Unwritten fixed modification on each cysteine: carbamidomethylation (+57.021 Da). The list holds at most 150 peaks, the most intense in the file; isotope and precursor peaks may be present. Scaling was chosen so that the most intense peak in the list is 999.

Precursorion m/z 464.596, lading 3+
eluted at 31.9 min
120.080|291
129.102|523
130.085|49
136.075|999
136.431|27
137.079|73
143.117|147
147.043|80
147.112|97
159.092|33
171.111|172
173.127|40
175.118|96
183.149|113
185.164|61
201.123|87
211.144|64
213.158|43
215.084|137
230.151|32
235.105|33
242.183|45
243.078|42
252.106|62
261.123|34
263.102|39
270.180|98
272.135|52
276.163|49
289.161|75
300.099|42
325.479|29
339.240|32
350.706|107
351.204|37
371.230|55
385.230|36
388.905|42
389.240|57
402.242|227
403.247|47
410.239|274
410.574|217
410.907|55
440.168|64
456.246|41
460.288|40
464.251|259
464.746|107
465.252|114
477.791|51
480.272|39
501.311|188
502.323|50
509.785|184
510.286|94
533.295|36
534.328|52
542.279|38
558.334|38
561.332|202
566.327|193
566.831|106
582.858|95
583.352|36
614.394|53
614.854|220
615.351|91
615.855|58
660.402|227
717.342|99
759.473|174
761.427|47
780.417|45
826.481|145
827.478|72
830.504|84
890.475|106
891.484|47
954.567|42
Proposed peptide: YPLKEM[Oxidation]IVINR [99%]
Molecular formula: C63H106N16O17S
Calculated monoisotopic mass: 1390.7643 Da
Bonds covered: 10 of 10
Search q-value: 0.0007
Protein: Isoleucine--tRNA ligase, cytoplasmic (iars-1, Q21926)
Position in protein: 838-848
Taxon: Caenorhabditis elegans
Precursor neutral mass: 1390.766 Da
Fragment ions: 136.075 (Imm-Y) | 410.239 (y10^3) | 402.242 (y3) | 614.854 (y10^2) | 410.574 (y10^3 iso1) | 566.327 (y9^2) | 501.311 (y4) | 509.785 (y8^2) | 890.475 (y7) | 566.831 (y9^2 iso1) | 175.118 (y1) | 582.858 (y10-CH4SO^2) | 510.286 (y8^2 iso1) | 615.351 (y10^2 iso1) | 289.161 (y2) | 137.079 (Imm-Y iso1) | 615.855 (y10^2 iso2) | 410.907 (y10^3 iso2) | 614.394 (y5) | 534.328 (y9-CH4SO^2) | 272.135 (y2-NH3) | 477.791 (y8-CH4SO^2) | 761.427 (y6) | 403.247 (y3 iso1) | 891.484 (y7 iso1) | 954.567 (y8-CH4SO) | 261.123 (b2)

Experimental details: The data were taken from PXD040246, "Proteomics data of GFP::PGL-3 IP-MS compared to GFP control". Source organism: Caenorhabditis elegans. The sample: material: embryos; treatment: heat stress (26 °C); extract: GFP-Trap immunoprecipitation. The digestion used trypsin. Mass spectrometer Orbitrap Exploris 480, fragmentation HCD.